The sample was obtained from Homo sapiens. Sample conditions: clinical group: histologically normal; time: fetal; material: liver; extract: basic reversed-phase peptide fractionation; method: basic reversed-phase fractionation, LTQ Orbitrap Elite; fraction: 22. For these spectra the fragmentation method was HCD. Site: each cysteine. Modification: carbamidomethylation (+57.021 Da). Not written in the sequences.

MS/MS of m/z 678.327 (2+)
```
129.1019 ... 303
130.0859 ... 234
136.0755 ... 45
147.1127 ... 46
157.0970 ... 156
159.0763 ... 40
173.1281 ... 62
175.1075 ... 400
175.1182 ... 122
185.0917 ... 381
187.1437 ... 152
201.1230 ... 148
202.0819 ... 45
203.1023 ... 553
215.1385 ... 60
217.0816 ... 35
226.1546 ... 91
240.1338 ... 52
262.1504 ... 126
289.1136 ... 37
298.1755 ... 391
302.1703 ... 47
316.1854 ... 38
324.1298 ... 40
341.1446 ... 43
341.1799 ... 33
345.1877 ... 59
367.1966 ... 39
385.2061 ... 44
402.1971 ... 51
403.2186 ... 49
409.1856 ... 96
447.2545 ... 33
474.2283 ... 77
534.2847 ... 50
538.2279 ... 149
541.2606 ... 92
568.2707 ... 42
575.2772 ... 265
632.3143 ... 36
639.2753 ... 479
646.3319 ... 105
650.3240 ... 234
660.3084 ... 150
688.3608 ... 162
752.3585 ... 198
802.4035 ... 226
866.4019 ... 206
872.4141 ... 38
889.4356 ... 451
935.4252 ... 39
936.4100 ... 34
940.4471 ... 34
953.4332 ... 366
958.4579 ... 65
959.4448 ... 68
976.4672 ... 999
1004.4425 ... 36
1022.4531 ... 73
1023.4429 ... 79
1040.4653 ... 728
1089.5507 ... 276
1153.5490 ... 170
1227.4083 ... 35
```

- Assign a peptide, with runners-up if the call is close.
  TTISSNLTEM(+15.99)SR
Estimated probability: 99%

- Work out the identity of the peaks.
  y9-CH4SO (976.47), y9 (1040.47), b2 (203.10), y5 (639.28), y8-CH4SO (889.44), a2 (175.11), b3-H2O (298.18), b2-H2O (185.09), y8 (953.43), y10-CH4SO (1089.55), y5-CH4SO (575.28), y7-CH4SO (802.40), y7 (866.40), y6 (752.36), y10 (1153.55), y6-CH4SO (688.36), internal-TI-CO (187.14), y4 (538.23), internal-IS (201.12), y2 (262.15), y1 (175.12), y3 (409.19), y9-NH3 (1023.44), y4-CH4SO (474.23), y9-H2O (1022.45), internal-IS-CO (173.13), internal-TI (215.14), y3-CH4SO (345.19), internal-ISSN (402.20), b4 (403.22), internal-TIS (302.17), internal-SN (202.08), b4-H2O (385.21), y10-H2O++ (568.27), y8-H2O (935.43), b3 (316.19), internal-SSN (289.11), y8-NH3 (936.41)

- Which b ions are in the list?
  b2, b3 and b4.